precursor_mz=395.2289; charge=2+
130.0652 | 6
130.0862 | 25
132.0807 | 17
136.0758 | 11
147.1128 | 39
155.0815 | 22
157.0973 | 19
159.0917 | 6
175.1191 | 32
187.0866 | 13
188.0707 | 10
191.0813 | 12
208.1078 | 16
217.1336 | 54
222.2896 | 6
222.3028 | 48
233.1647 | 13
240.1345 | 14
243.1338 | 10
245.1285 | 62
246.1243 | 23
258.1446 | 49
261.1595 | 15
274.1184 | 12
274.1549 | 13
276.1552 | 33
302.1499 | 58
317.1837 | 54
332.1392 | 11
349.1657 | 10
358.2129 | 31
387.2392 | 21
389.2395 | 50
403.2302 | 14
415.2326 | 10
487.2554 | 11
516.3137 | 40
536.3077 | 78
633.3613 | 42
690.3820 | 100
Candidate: VGPFLEK
Confidence in the match: confident
Chemical formula: C38H60N8O10
Theoretical neutral mass: 788.4432 Da
Bond coverage: 6 of 6
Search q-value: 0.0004
From protein: PsbP C-terminal domain-containing protein (KK1_044990, A0A151QUT0)
Protein positions: 265-271
Taxon: Cajanus cajan
Measured neutral mass: 788.443 Da
Interpreted peaks: y1 at 147.11, y2 at 276.16, y3 at 389.24, y4 at 536.31, y5 at 633.36, y5++ at 317.18, y6 at 690.38, b2 at 157.10, y1-NH3 at 130.09, y2-H2O at 258.14, internal-GP at 155.08, internal-PF-CO at 217.13, internal-FL-CO at 233.16, internal-LE at 243.13, internal-PF at 245.13, internal-FL at 261.16, internal-GPF at 302.15, internal-PFL at 358.21, internal-GPFL at 415.23, internal-PFLE at 487.26

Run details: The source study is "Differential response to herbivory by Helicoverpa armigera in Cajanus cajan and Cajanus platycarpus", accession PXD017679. The material is from Cajanus cajan. Experimental condition: material: leaf. The peptides come from proteins digested with trypsin. The data come from Q Exactive HF.